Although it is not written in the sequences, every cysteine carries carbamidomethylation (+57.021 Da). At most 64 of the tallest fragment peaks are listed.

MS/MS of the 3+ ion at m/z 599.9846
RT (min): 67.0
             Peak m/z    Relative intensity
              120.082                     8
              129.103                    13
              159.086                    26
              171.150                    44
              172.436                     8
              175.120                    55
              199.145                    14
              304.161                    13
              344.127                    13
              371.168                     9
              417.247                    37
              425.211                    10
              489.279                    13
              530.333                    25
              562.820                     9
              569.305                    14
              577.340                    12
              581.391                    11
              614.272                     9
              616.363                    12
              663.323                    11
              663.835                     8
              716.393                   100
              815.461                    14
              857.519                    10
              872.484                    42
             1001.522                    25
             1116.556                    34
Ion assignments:
- 175.120: y_1
- 304.161: y_2
- 417.247: y_3
- 530.333: y_4
- 716.393: y_6
- 815.461: y_7
- 872.484: y_8
- 1001.522: y_9
- 1116.556: y_10
- 199.145: b_2
- 569.305: b_7
- 171.150: a_2
Top candidate: VVAGGNALDEGVDAILER (99%)
Mods: none
Calculated mass: 1796.9268 Da
Error: +2.8 ppm
Backbone bonds with an ion: 11 of 17
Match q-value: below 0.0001
Organism: Brucella abortus
Precursor neutral mass: 1796.932 Da
Stretches of unproven order: A3-A7, D13-A14

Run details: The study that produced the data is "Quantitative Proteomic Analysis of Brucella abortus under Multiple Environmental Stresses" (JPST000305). Origin (species): Brucella abortus. Sample details: strain: 104-M; material: cells. Digestion enzyme: trypsin. Instrument | Q Exactive.